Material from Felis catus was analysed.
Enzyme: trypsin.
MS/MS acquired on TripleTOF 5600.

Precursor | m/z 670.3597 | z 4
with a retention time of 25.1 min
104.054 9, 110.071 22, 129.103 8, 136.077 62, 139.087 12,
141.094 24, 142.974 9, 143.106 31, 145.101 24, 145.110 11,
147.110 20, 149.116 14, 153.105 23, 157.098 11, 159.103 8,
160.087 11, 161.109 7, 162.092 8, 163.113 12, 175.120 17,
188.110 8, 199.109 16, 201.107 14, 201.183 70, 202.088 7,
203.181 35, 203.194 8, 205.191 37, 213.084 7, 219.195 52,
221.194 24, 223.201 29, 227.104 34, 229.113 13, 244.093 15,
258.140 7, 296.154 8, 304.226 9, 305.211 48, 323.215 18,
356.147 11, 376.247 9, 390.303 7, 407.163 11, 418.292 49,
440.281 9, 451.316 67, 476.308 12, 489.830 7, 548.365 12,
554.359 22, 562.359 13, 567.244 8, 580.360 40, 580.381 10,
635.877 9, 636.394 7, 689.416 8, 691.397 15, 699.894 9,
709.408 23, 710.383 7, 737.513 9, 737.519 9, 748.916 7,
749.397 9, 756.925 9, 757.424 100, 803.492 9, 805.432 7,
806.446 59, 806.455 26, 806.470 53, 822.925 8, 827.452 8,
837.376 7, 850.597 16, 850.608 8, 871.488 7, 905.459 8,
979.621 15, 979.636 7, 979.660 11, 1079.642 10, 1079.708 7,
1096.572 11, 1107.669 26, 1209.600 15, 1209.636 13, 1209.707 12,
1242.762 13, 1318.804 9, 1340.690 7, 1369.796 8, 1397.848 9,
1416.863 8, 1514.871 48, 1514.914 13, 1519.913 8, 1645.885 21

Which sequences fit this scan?
1) [+304.2054]-IK[+304.2054]EQYQDMPMPEEK[+304.2054] | 0.99

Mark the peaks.
104.054 → imm M
136.077 → imm Y
305.211 → tag ion
356.147 → internal PEE
390.303 → a1
418.292 → b1
451.316 → y1
554.359 → b4 2+
562.359 → y2-H2O
580.360 → y2
635.877 → b5 2+
691.397 → y3-H2O
709.408 → y3
748.916 → b7-NH3 2+
757.424 → b7 2+
806.455 → y4
850.597 → b2
871.488 → b9 2+
979.636 → b3

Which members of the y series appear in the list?
y1, y2, y3 and y4.

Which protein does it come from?
Plakophilin 2 (PKP2, A0ABI7ZDT9), residues 612 to 625.

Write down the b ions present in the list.
b1, b2, b3, b4, b5, b7 and b9.

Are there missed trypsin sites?
Number missed: 1, directly after K2.